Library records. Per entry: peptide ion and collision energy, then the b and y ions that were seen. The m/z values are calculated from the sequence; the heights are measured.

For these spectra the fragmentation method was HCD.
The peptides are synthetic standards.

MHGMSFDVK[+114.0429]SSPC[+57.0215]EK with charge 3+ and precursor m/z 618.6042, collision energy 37
[147.113,140] <y1>
[269.107,660] <b2>
[276.155,90] <y2>
[326.128,330] <b3>
[436.186,170] <y3>
[457.169,80] <b4>
[475.224,30] <y7^2>
[533.239,1000] <y4>
[544.201,100] <b5>
[620.271,300] <y5>
[691.269,80] <b6>
[707.303,700] <y6>
[806.296,420] <b7>
[905.364,130] <b8>
[949.441,200] <y7>
[1048.509,30] <y8>
[1163.536,40] <y9>

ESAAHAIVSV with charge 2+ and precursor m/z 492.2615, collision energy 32
[118.086,420] <y1>
[205.118,1000] <y2>
[217.082,20] <b2>
[284.130,40] <b6^2>
[304.187,40] <y3>
[340.672,20] <b7^2>
[488.308,40] <y5>
[496.215,180] <b5>
[567.252,680] <b6>
[680.336,500] <b7>
[779.405,250] <b8>
[866.437,50] <b9>

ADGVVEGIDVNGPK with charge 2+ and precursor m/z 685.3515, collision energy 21
[147.113,30] <y1>
[187.071,30] <b2>
[244.093,150] <b3>
[244.166,50] <y2>
[301.187,30] <y3>
[343.161,620] <b4>
[415.230,90] <y4>
[442.230,390] <b5>
[464.740,20] <y9^2>
[514.275,140] <y10^2>
[571.272,300] <b6>
[592.320,60] <y12^2>
[628.294,100] <b7>
[629.325,260] <y6>
[741.378,100] <b8>
[742.409,150] <y7>
[799.431,820] <y8>
[928.473,960] <y9>
[1027.542,1000] <y10>
[1069.516,100] <b11>

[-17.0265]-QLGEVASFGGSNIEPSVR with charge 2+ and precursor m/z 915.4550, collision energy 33
[175.119,270] <y1>
[225.123,50] <b2>
[274.187,30] <y2>
[282.145,30] <b3>
[361.219,40] <y3>
[411.187,710] <b4>
[458.272,1000] <y4>
[510.256,480] <b5>
[581.293,170] <b6>
[587.315,270] <y5>
[668.325,40] <b7>
[700.399,60] <y6>
[814.442,70] <y7>
[901.474,60] <y8>
[958.495,130] <y9>
[1015.517,540] <y10>
[1162.585,240] <y11>
[1249.617,360] <y12>
[1320.654,230] <y13>
[1419.723,40] <y14>

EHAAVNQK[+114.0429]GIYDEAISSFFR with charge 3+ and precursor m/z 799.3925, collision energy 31
[175.119,130] <y1>
[267.109,680] <b2>
[322.187,90] <y2>
[338.146,410] <b3>
[409.183,280] <b4>
[469.256,90] <y3>
[496.749,90] <b8^2>
[508.251,380] <b5>
[525.260,100] <b9^2>
[556.288,240] <y4>
[581.802,100] <b10^2>
[622.294,210] <b6>
[643.320,1000] <y5>
[663.333,40] <b11^2>
[674.333,30] <y11^2>
[720.847,50] <b12^2>
[750.353,340] <b7>
[756.404,700] <y6>
[785.368,50] <b13^2>
[820.887,60] <b14^2>
[823.912,50] <y13^2>
[827.441,600] <y7>
[877.429,30] <b15^2>
[887.942,30] <y14^2>
[944.963,70] <y15^2>
[956.484,450] <y8>
[992.491,100] <b8>
[994.497,90] <y16^2>
[1030.016,30] <y17^2>
[1049.512,90] <b9>
[1065.534,80] <y18^2>
[1071.510,670] <y9>
[1162.596,60] <b10>
[1234.574,880] <y10>
[1347.658,110] <y11>
[1404.679,380] <y12>
[1646.817,40] <y13>